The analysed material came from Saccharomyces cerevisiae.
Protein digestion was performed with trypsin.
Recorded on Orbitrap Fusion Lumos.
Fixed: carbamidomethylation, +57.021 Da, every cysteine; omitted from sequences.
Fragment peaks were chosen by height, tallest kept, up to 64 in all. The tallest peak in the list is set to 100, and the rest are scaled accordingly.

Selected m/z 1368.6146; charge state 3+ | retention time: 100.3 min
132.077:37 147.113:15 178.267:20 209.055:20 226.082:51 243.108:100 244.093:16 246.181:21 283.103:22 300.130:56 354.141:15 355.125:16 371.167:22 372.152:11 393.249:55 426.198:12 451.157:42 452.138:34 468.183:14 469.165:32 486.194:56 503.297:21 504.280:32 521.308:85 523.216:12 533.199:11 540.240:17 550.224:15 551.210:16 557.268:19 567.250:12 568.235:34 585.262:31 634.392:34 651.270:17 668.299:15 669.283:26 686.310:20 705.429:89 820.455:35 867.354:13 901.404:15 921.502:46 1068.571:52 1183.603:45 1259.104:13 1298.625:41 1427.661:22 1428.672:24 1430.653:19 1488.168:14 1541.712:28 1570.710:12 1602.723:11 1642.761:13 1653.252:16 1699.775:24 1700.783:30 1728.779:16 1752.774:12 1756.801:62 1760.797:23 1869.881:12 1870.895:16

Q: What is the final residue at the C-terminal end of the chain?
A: Lysine (K)

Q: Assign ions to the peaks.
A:
| m/z | ion |
|---|---|
| 147.113 | y1 +K |
| 246.181 | y2 +V |
| 393.249 | y3 +F |
| 521.308 | y4 +Q |
| 634.392 | y5 +I |
| 705.429 | y6 +A |
| 820.455 | y7 +D |
| 921.502 | y8 +T |
| 1068.571 | y9 +F |
| 1183.603 | y10 +D |
| 1298.625 | y11 +D |
| 1427.661 | y12 +E |
| 1541.712 | y13 +N |
| 1642.761 | y14 +T |
| 1699.775 | y15 +G |
| 1756.801 | y16 +G |
| 1869.881 | y17 +I |
| 243.108 | b2 +NQ |
| 300.130 | b3 +G |
| 371.167 | b4 +A |
| 486.194 | b5 +D |
| 585.262 | b6 +V |
| 686.310 | b7 +T |
| 901.404 | b9 +NT |
| 503.297 | y4-H2O |
| 504.280 | y4-NH3 |
| 226.082 | b2-NH3 |
| 283.103 | b3-NH3 |
| 354.141 | b4-NH3 |
| 468.183 | b5-H2O |
| 469.165 | b5-NH3 |
| 567.250 | b6-H2O |
| 568.235 | b6-NH3 |
| 668.299 | b7-H2O |
| 669.283 | b7-NH3 |
| 557.268 | a6 |
| 244.093 | internal QD |
| 372.152 | internal QGAD |
| 1428.672 | y12 M+1 |
| 1700.783 | y15 M+1 |
| 1870.895 | y17 M+1 |

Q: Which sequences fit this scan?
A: NQGADVTNTTQDNGGDKELEM[Oxidation]IGGTNEDDFTDAIQFVK, 99%

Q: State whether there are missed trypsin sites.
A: The enzyme failed to cut after K17, giving a count of 1.